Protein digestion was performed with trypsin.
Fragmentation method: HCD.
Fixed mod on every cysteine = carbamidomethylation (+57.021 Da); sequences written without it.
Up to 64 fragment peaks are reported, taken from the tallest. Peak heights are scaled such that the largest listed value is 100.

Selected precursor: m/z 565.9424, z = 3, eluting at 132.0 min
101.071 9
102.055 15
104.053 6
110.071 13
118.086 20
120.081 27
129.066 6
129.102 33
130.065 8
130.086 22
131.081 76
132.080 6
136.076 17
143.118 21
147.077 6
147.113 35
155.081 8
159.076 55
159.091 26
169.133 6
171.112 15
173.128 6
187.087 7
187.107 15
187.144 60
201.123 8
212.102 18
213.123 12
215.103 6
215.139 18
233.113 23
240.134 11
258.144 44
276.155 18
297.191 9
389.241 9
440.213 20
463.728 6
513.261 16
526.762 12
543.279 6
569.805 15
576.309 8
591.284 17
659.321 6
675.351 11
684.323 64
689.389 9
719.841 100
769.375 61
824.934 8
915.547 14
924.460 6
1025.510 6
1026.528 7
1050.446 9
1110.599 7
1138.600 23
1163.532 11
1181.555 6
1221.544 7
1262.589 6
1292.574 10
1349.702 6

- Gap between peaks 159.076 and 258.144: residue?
  Between the peaks lies a gap of 99.068, matching valine (V), for which the residue mass is 99.068.

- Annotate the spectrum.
  y1 +K 147.113; y2 +E 276.155; y3 +L 389.241; y8²⁺ 526.762; y9 +E 1181.555; y9²⁺ 591.284; y10²⁺ +W 684.323; y11²⁺ +A 719.841; y12²⁺ +V 769.375; b2 +SA 159.076; b3 +V 258.144; y1-H2O 129.102; y1-NH3 130.086; b3-H2O 240.134; a2 131.081; int(AV-CO) 143.118; int(AV) 171.112; immonium E 102.055; immonium F 120.081; immonium W 159.091

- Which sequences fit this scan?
  SAVAWEERFCALEK (99%)

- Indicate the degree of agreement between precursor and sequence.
  m/z (calc) = 565.9435; error = -1.9 ppm.

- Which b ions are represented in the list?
  b2 and b3.